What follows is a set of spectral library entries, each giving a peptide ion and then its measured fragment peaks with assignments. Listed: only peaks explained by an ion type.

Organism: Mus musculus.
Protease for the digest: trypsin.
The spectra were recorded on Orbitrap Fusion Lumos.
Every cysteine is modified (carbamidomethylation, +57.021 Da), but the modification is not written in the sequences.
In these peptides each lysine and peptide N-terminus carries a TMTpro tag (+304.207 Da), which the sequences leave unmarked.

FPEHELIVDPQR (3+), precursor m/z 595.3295
102.056,0.02 imm E; 110.072,1.00 imm H; 120.082,0.03 imm F; 158.093,0.02 y1-NH3; 175.120,0.22 y1
226.120,0.07 int. PQ; 227.104,0.01 int. PE; 239.115,0.03 int. EH-CO; 249.100,0.03 int. EH-H2O; 267.110,0.07 int. EH
286.152,0.04 y2-NH3; 303.179,0.01 y2; 305.215,0.06 cleaved tag; 346.152,0.02 int. PEH-H2O; 362.183,0.03 int. HEL-H2O
364.163,0.03 int. PEH; 380.197,0.02 int. HEL; 382.221,0.03 y3-H2O; 383.206,0.13 y3-NH3; 399.219,0.02 b4-H2O++
400.232,0.96 y3; 408.224,0.42 b4++; 424.289,0.07 a1; 452.285,0.39 b1; 463.741,0.02 b5-H2O++
472.746,0.36 b5++; 493.207,0.02 int. PEHE; 498.233,0.03 y4-NH3; 529.288,0.09 b6++; 549.339,0.02 b2
614.328,0.07 y5; 650.388,0.10 a3; 678.381,0.70 b3; 727.414,0.12 y6; 815.445,0.02 b4
840.496,0.16 y7; 969.542,0.12 y8; 1106.599,0.02 y9
Probability correct: 0.99

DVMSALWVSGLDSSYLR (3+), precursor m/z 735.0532
104.054,0.08 imm M; 136.077,0.06 imm Y; 159.092,1.00 imm W; 175.119,0.14 y1; 187.109,0.03 int. VS
271.178,0.05 y2-NH3; 305.217,0.05 cleaved tag; 420.244,0.13 b1; 434.243,0.04 y3-NH3; 491.315,0.03 a2
519.312,0.26 b2; 538.301,0.05 y4; 622.352,0.03 a3; 625.333,0.39 y5; 650.352,0.17 b3
719.373,0.27 b4-H2O; 737.382,0.24 b4; 740.360,0.14 y6; 790.410,0.15 b5-H2O; 808.423,0.71 b5
853.452,0.06 y7; 910.463,0.23 y8; 921.506,0.60 b6; 979.493,0.04 y9-H2O; 997.499,0.52 y9
1096.564,0.22 y10; 1282.644,0.09 y11
Probability correct: 0.99

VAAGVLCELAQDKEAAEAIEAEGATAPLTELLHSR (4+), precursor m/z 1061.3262
102.055,0.06 imm E; 201.088,0.09 int. EA; 272.125,0.06 int. EAA; 290.082,0.16 int. CE; 305.216,0.08 cleaved tag
399.212,0.10 y3; 403.167,0.13 int. LCE; 404.285,0.20 b1; 475.322,0.12 b2; 512.295,0.08 y4
533.308,0.13 y9++; 546.358,0.12 b3; 603.382,0.30 b4; 625.381,0.13 y5; 674.456,0.06 a5
676.399,0.06 int. QDK; 677.384,0.08 int. DKE; 702.450,0.78 b5; 748.420,0.07 int. DKEA; 754.427,0.09 y6
805.445,0.09 int. QDKE; 815.535,0.57 b6; 855.473,0.19 y7; 968.560,0.12 y8; 975.566,0.10 b7
982.566,0.13 b13++; 1047.092,0.16 b14++; 1065.611,1.00 y9; 1082.608,0.19 b15++; 1104.609,0.25 b8
1118.130,0.12 b16++; 1136.647,0.24 y10; 1182.647,0.20 b17++; 1217.693,0.13 b9; 1218.162,0.20 b18++
1237.696,0.30 y11; 1288.729,0.08 b10; 1308.736,0.08 y12; 1365.756,0.25 y13; 1494.798,0.09 y14
1565.840,0.07 y15
Probability correct: 0.99

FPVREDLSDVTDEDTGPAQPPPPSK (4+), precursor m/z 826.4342
101.071,0.10 imm Q; 141.103,0.10 int. PA-CO; 155.082,0.13 int. GP; 167.118,0.11 int. PP-CO; 169.098,0.12 int. PA
195.113,0.14 int. PP; 201.124,0.05 int. LS; 226.120,0.09 int. QP; 229.120,0.07 int. DL; 297.157,0.17 int. PAQ
305.216,0.13 cleaved tag; 318.207,0.23 y3++; 354.180,0.06 int. GPAQ; 366.734,0.73 y4++; 415.260,0.46 y5++
451.324,0.23 y1; 452.281,0.15 b1; 463.787,0.55 y6++; 524.793,0.10 b6++; 538.354,0.17 y2
635.407,0.59 y3; 682.365,0.50 b9++; 731.902,0.18 b10++; 732.462,1.00 y4; 773.423,0.06 b11-H2O++
782.426,0.13 b11++; 829.514,0.47 y5; 839.938,0.44 b12++; 904.459,0.14 b13++; 926.567,0.31 y6
952.967,0.05 b14-H2O++; 961.973,0.35 b14++; 1003.491,0.08 b15-H2O++; 1012.502,0.10 b15++; 1032.001,0.14 b16-H2O++
1041.013,0.28 b16++; 1048.580,0.08 b6; 1363.727,0.10 b9
Probability correct: 0.99